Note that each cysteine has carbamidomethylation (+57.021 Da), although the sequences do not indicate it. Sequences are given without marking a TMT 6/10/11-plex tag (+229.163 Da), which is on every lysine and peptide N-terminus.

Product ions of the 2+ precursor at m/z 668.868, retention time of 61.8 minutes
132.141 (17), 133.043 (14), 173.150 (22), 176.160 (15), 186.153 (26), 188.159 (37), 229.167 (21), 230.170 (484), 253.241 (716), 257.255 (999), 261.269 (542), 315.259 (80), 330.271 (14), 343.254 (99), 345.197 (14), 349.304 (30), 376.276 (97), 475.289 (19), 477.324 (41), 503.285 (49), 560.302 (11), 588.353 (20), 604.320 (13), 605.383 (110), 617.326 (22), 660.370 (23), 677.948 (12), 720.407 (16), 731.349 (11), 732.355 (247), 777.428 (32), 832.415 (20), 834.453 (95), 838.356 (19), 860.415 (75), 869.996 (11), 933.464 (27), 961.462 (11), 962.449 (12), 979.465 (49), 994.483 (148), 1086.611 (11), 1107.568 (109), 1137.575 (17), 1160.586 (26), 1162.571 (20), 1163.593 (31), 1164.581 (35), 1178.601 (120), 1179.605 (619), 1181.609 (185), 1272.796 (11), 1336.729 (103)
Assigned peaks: {"376.28": "y1 +K", "477.32": "y2 +T", "605.38": "y3 +Q", "720.41": "y4 +D", "777.43": "y5 +G", "834.45": "y6 +G", "994.48": "y7 +C", "343.25": "b1 +L", "503.29": "b2 +C", "560.30": "b3 +G", "617.33": "b4 +G", "732.36": "b5 +D", "860.42": "b6 +Q", "961.46": "b7 +T", "588.35": "y3-17", "315.26": "a1", "475.29": "a2", "832.42": "a6", "933.46": "a7", "1336.73": "parent", "133.04": "Imm-C(cam)", "230.17": "cleaved tag"}
Sequence: LCGGDQTK, 0.99
Modified residues: only the fixed ones; Formula: C50[13C]8H99N13[15N]2O18S; Calculated monoisotopic mass: 1335.7222 Da; Intensity explained: 32%; Bonds covered: 7 of 7; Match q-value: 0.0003; Protein: Fibrillin 1 (MGAL_10B036187, A0A8B6GUZ8)

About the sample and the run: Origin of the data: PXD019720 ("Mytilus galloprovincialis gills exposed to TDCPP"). Species sampled: Mytilus galloprovincialis. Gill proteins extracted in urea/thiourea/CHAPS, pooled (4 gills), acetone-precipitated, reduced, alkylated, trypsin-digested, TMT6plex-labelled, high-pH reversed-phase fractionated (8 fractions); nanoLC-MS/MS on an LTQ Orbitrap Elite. Recorded for this sample: run type: fraction series; material: gills; mixed conditions: control, solvent control (acetone) and TDCPP 10 µg/L at 7 and 28 days; extract: high pH reversed-phase peptide fraction; fraction: fraction 4. The protease used was trypsin. Instrument of acquisition: LTQ Orbitrap Elite.